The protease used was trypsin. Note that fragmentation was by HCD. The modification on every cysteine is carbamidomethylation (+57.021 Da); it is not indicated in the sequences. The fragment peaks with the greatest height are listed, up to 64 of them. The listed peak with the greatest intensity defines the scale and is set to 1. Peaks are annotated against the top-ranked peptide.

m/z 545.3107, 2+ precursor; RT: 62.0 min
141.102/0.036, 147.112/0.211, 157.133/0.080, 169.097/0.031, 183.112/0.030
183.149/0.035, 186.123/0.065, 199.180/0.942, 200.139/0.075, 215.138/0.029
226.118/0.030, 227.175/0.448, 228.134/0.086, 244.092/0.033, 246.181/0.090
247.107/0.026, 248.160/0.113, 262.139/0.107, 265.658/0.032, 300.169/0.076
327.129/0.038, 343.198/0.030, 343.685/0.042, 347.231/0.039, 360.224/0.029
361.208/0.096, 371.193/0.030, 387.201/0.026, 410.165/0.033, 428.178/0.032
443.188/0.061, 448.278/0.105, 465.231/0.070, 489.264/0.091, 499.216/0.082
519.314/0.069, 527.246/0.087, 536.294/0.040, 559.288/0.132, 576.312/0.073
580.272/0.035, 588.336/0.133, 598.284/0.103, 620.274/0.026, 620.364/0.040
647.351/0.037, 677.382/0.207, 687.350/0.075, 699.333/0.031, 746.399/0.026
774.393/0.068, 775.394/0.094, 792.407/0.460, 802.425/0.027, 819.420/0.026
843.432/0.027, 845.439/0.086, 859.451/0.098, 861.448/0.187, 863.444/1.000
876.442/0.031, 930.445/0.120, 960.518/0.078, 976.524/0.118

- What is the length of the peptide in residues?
  It has 11 residues.

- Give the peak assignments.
  y1 (147.11), a2 (199.18), b2 (227.18), int. AN[+0.9840]G (244.09), y2 (248.16), y3 (347.23), y4 (448.28), y5 (519.31), y6 (620.36), y7 (677.38), y8-H2O (774.39), y8 (792.41), y9-H2O (845.44), y9 (863.44), y10 (976.52)

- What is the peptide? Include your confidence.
  LLAN[+0.9840]GTATVTK [confident]